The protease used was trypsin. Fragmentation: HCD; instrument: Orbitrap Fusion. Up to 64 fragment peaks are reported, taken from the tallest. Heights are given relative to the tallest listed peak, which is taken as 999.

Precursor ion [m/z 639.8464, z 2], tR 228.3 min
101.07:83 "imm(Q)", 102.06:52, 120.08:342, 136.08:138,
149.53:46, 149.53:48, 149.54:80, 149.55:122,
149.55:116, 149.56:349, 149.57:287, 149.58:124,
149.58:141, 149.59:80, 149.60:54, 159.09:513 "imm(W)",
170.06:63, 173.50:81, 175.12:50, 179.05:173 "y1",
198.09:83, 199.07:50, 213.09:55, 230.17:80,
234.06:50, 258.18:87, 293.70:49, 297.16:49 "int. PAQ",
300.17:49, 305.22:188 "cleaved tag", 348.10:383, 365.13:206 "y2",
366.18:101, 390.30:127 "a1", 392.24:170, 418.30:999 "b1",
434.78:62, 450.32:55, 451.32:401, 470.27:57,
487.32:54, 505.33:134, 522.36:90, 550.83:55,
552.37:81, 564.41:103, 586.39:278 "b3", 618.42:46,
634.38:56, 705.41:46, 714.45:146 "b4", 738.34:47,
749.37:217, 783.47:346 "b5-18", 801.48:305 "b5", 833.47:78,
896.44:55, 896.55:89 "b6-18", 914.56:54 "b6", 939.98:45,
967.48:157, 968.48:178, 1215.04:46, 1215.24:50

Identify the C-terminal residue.
That is cysteine (C).

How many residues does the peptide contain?
Number of residues: 8.

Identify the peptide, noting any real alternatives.
(tmtpro)-LPAQSIWC(cam)
Confidence: near certain

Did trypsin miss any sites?
No site was missed.

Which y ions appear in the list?
y1 and y2.